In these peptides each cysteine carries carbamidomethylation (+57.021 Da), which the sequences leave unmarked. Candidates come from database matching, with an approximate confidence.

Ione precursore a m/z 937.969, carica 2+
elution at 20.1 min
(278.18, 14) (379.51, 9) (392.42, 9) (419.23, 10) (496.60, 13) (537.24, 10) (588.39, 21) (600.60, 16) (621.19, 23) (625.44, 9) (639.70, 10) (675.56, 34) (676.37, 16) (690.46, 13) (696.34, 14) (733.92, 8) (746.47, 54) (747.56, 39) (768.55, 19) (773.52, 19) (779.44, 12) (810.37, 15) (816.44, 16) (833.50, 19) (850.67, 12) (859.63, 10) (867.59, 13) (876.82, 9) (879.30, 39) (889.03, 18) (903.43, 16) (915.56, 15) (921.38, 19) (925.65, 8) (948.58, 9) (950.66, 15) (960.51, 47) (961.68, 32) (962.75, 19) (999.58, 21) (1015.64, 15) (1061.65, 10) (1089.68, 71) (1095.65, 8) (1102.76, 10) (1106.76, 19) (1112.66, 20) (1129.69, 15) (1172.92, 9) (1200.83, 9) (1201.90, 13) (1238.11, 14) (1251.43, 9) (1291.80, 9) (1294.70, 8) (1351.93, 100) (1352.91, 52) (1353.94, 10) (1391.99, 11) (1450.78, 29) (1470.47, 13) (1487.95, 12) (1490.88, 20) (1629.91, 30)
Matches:
  GYGFVDFETIASAEAAVK | near certain, 99%
PTMs: none; Molecular formula: C86H127N19O28; Backbone bonds with an ion: 10 of 17; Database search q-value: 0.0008; Neutral mass: 1873.923 Da; Order not shown by the fragments: G1-G3, D6-F7, A13-A16, V17-K18
Ions assigned:
588.39: y6
675.56: y7
746.47: y8
859.63: y9
960.51: y10
1089.68: y11
1351.93: y13
1450.78: y14
278.18: b3
915.56: b8
1129.69: b10
1200.83: b11
1629.91: b16
768.55: b7-H2O
676.37: y7+i
961.68: y10+i
1352.91: y13+i

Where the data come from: Material from Bombyx mori was analysed. Sample details: strain: BmN4; material: cell lysate; extract: anti-Ago3 immunoprecipitate. The protease here was trypsin. The mass spectrometer used was LTQ Orbitrap Velos, with CID as the fragmentation method. Expect fragment mass errors of up to 0.5 m/z.